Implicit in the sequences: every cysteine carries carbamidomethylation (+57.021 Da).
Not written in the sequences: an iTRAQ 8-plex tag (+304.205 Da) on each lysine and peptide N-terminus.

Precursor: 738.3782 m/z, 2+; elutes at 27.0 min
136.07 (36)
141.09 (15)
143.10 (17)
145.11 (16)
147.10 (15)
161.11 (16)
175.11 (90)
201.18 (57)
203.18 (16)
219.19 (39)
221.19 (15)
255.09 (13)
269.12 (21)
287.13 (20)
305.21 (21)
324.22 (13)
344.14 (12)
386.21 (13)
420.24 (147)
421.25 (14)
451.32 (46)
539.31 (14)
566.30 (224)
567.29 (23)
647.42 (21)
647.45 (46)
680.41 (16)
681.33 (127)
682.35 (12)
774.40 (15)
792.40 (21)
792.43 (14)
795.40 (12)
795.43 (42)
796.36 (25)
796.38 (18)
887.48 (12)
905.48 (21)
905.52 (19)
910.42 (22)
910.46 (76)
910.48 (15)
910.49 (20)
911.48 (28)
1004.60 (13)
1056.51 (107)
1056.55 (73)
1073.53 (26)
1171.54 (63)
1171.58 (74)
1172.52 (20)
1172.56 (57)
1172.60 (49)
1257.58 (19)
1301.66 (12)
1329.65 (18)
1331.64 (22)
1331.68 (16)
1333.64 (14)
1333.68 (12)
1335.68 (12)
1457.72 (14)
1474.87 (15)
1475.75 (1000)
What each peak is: y4 = 566.30, y5 +D = 681.33, y6 +D = 796.36, y8 +FL = 1056.51, b1 +D = 420.24, b3 +FL = 680.41, b4 +D = 795.43, b5 +D = 910.46, b6 +Y = 1073.53, b7 +V = 1172.60, y3-NH3 = 386.21, a2 = 539.31, precursor = 1475.75
Candidates: {"DFLDDYVER": 0.99}
Cleavages seen: 6 of 8

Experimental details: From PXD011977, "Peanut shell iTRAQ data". Source organism: Arachis hypogaea. Experimental condition: run type: fraction series; material: shell; extract: high-pH reversed-phase peptide fraction; itraq channels: mixed treatment conditions. Proteolysis: trypsin. Data acquired on TripleTOF 5600.